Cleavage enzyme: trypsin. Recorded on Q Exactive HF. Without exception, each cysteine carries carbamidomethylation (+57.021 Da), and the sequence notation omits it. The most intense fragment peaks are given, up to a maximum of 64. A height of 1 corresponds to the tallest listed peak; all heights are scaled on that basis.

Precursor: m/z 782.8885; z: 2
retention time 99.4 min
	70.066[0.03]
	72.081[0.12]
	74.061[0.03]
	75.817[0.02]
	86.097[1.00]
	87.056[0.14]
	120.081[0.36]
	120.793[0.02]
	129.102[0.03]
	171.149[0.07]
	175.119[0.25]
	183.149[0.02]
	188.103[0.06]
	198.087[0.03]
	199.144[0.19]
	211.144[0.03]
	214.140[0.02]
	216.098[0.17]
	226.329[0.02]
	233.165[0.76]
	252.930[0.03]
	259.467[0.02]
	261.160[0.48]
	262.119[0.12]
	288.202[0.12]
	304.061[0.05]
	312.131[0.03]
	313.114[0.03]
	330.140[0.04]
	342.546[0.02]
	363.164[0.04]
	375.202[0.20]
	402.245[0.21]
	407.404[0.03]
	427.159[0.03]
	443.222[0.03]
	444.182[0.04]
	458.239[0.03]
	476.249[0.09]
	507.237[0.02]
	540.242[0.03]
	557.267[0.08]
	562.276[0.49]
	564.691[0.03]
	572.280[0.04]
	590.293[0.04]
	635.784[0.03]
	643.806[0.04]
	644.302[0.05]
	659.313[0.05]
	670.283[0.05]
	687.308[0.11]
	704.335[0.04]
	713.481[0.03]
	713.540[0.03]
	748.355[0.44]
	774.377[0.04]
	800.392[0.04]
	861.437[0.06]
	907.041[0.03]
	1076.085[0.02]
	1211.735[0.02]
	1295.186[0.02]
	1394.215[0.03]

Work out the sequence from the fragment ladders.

For precursor m/z 782.8885 and charge 2+: neutral mass 1563.762 Da.

Start at 19.018 (water plus a proton) and follow the y series from the C-terminus:
y1 175.119: +156.101 = R
y2 288.202: +113.083 = L/I
y3 402.245: +114.043 = N
y4 562.276: +160.031 = C(+57.02)
y5 748.355: +186.079 = W
y6 861.437: +113.082 = L/I
Last y ion to whole peptide (MH+): 703.33 = a gap, left open

With a proton (1.007) as the starting point, the b ladder from the N-terminus reads:
b2 261.160: +260.153 = a gap, perhaps F + L/I
b3 375.202: +114.042 = N
b4 476.249: +101.047 = T
b5 590.293: +114.044 = N
b6 704.335: +114.042 = N

The steps fix [260.153 Da]NTNNLWCNLR, where a mass stands for residues that they leave open. Mass does not tell L from I, so L stands for either.

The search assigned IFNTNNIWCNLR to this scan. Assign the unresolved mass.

260.153: IF, 260.152 by calculation
Peptide mass: 1563.762 Da (calculated).

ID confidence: secure, 99%
Ions assigned:
ion	m/z
immonium T	74.061
immonium L/I	86.097
immonium N	87.056
immonium F	120.081
y1	175.119
internal NT-CO	188.103
internal NT-H2O	198.087
internal NT	216.098
a2	233.165
b2	261.160
internal FN	262.119
y2	288.202
internal NTN-H2O	312.131
internal NTN	330.140
internal FNT	363.164
b3	375.202
y3	402.245
internal TNNI	443.222
internal NTNN	444.182
b4-H2O	458.239
b4	476.249
y4	562.276
b5-H2O	572.280
b5	590.293
y10-H2O 2+	643.806
y10-NH3 2+	644.302
b6-NH3	687.308
b6	704.335
y5	748.355
prec-NH3 2+	774.377
b7-NH3	800.392
y6	861.437